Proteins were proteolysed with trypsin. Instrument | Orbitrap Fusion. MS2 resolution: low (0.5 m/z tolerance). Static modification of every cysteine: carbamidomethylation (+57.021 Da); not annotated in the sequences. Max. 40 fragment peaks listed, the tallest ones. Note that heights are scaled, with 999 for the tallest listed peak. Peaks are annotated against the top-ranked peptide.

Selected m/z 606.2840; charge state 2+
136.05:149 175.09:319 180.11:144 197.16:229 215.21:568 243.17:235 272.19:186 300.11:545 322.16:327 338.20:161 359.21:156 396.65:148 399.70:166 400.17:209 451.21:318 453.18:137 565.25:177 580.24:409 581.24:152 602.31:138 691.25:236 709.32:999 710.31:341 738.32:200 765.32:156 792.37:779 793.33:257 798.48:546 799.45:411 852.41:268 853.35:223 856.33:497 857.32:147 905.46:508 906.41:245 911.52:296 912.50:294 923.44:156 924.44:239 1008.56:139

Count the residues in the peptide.
It has 9 residues.

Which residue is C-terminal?
Residue: arginine (R).

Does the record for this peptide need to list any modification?
Reportable modification: yes; oxidation on M4.

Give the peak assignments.
175.09 is y1 +R, 322.16 is y2 +F, 451.21 is y3 +E, 580.24 is y4 +E, 709.32 is y5 +E, 856.33 is y6 +M(ox), 243.17 is b2 +EL, 691.25 is y5-H2O, 338.20 is b3-H2O, 215.21 is a2, 581.24 is y4 13C, 710.31 is y5 13C, 857.32 is y6 13C

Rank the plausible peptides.
ELLM(ox)EEEFR
Match probability: 99%
Close rivals: none in contention

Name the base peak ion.
m/z 709.32: y5, the last 5 residues (EEEFR), charge 1+.

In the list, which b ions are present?
b2.

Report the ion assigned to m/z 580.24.
Identity of m/z 580.24: y4 - the last 4 residues (EEFR), charge 1+.

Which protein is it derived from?
L-glutamate gamma-semialdehyde dehydrogenase (Tery_3446, Q10YY5), residues 265 to 273.